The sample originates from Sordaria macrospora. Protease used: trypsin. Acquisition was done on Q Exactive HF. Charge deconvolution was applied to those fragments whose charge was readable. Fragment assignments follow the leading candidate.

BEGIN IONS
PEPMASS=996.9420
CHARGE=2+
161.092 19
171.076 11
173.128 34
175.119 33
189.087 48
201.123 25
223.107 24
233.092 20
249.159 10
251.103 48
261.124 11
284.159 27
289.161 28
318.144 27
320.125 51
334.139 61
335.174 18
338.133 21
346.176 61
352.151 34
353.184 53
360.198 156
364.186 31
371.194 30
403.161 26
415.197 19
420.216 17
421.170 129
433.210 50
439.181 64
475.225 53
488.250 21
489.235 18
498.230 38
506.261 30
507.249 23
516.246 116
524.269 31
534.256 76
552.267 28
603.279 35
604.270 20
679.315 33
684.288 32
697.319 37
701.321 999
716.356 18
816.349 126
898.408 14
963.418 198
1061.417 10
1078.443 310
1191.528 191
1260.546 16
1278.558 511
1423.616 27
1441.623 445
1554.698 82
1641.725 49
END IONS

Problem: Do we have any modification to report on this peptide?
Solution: None to report.

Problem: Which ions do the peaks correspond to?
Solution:
701.321	y6
1278.558	y11
1441.623	y12
1078.443	y9
963.418	y8
1191.528	y10
360.198	y3
421.170	b4-18
816.349	y7
1554.698	y13
534.256	b5-18
439.181	b4
334.139	b3-18
346.176	int YSL-18
475.225	y4
320.125	int SYS-18
1641.725	y14
251.103	int SY
189.087	b2
697.319	b6-18
352.151	b3
173.128	int SL-28
175.119	y1
684.288	y6-17
524.269	a5
364.186	int YSL
552.267	b5
289.161	y2
1423.616	y12-18
201.123	int SL
223.107	int SY-28
338.133	int SYS
604.270	y5
233.092	int SY-18
161.092	a2
1260.546	y11-18
171.076	b2-18
1061.417	y9-17

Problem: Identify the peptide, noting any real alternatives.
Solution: TSYSLYSLDFDPEDANR - near certain

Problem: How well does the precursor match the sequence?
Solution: The m/z calculates to 996.9447, so the error is -2.7 ppm.

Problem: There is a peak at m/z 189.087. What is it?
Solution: The ion b2 accounts for m/z 189.087: the first 2 residues (TS), charge 1+.

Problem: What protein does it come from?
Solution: Guanine nucleotide-exchange factor SEC12 (SMACR_06448, A0A8S8ZIM4), residues 11 to 27.

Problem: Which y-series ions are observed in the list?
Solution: y1, y2, y3, y4, y5, y6, y7, y8, y9, y10, y11, y12, y13 and y14.